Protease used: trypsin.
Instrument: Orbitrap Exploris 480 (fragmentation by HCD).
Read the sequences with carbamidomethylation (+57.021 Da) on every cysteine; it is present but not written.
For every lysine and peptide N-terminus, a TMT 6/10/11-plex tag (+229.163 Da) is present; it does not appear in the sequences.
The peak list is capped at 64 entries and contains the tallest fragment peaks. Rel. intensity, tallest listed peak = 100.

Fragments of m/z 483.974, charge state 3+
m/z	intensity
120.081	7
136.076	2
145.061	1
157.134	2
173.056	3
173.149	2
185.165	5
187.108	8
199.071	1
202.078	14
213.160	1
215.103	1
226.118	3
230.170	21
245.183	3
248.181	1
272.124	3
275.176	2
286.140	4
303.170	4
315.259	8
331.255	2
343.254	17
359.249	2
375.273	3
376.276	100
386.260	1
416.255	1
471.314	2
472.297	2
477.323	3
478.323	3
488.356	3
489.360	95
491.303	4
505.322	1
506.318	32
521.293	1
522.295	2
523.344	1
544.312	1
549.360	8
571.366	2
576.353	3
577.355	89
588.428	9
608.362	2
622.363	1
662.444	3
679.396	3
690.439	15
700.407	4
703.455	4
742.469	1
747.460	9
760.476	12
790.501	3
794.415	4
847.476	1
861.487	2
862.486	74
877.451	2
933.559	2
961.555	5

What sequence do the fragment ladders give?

At charge 3+, a precursor m/z of 483.974 gives a neutral mass of 1448.900 Da.

y ions in order from the C-terminus, measured from water plus a proton (19.018):
y1 376.276: +357.258 = K(+229.16)
y2 489.360: +113.084 = L/I
y3 588.428: +99.068 = V
y4 703.455: +115.027 = D
y5 760.476: +57.021 = G
Going from the last y ion to the whole peptide (MH+): 689.43 = an unassigned stretch

For the b series, read from the N-terminus and start from a proton (1.007):
b1 343.254: +342.247 = L/I with the terminal +229.16
b2 506.318: +163.064 = Y
b3 577.355: +71.037 = A
b4 690.439: +113.084 = L/I
b5 747.460: +57.021 = G
b6 862.486: +115.026 = D
b7 961.555: +99.069 = V
Interval from the last b ion to the full peptide (MH+ less H2O): 470.34 = perhaps K(+229.16) + L/I (order unknown)

The match is IYAIGDVIK (calculated mass 1448.901 Da). Note that the steps do not separate L from I.

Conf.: very strong, 99%
Peaks accounted for:
- immonium Y, 136.076
- internal-GD-CO, 145.061
- internal-GD, 173.056
- internal-VI-CO, 185.165
- internal-DV-CO, 187.108
- internal-VI, 213.160
- internal-DV, 215.103
- tag ion, 230.170
- y2 2+, 245.183
- internal-GDV, 272.124
- internal-IGD, 286.140
- a1, 315.259
- b1, 343.254
- y1-NH3, 359.249
- y1, 376.276
- a2, 478.323
- y2, 489.360
- b2, 506.318
- a3, 549.360
- b3, 577.355
- y3, 588.428
- a4, 662.444
- b4, 690.439
- y4, 703.455
- y5-H2O, 742.469
- b5, 747.460
- y5, 760.476
- b6, 862.486
- a7, 933.559
- b7, 961.555